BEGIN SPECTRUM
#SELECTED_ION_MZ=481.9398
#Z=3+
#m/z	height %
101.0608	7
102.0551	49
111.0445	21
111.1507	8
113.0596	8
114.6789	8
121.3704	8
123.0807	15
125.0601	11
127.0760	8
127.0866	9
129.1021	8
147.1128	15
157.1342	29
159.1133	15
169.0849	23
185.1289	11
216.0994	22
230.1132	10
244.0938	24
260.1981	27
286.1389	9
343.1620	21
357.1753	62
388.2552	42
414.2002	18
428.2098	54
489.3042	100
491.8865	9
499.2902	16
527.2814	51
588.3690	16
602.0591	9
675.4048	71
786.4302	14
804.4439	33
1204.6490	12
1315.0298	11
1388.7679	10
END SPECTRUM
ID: (+57.02)-ALDAVIESVTGALK 60% or ALD(+57.02)AVIESVTGALK 30%
Same sequence; the site is what is uncertain.
Species: Pseudomonas aeruginosa
Peaks accounted for (first sequence): 102.0551 -> Imm-E, 129.1021 -> y1-H2O, 147.1128 -> y1, 157.1342 -> internal AL-CO, 185.1289 -> internal AL, 230.1132 -> internal TGA, 260.1981 -> y2, 286.1389 -> internal DAV, 357.1753 -> b3, 388.2552 -> y4, 428.2098 -> b4, 489.3042 -> y5, 499.2902 -> a5, 527.2814 -> b5, 588.3690 -> y6, 675.4048 -> y7, 786.4302 -> y8-H2O, 804.4439 -> y8

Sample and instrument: The sample material stems from Pseudomonas aeruginosa BWHPSA046. Experimental condition: strain: PAO1; material: total cell lysate; extract: streptavidin enrichment of desthiobiotin-clicked proteins. Proteins were proteolysed with trypsin. The instrument in this experiment was Q Exactive Plus. Peaks come from MaxQuant's processed lists, in which most multiply charged fragments are given as 1+.